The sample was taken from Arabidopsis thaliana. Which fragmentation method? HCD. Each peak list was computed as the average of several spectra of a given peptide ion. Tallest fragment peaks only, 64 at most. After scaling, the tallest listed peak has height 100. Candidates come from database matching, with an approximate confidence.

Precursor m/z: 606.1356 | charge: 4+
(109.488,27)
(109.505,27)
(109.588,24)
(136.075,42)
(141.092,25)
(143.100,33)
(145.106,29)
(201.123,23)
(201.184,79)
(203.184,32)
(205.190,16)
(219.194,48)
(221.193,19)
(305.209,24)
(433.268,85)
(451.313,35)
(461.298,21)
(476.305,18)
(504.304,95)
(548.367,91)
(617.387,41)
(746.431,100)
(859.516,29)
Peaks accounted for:
b4: 746.431
b2: 504.304
y2: 548.367
b1: 433.268
b3: 617.387
y1: 451.313
b5: 859.516
cleaved tag: 305.209
a2: 476.305
Best match: [+304.2054]-QAIELAVDILAK[+304.2054]PK[+304.2054] (very high, 99%)
PTMs: an iTRAQ 8-plex tag on the N-terminus, an iTRAQ 8-plex tag on K12 and an iTRAQ 8-plex tag on K14
Calculated mass: 2420.5135 Da
Backbone bonds with an ion: 7 of 13
Stretches of unproven order: A6-K12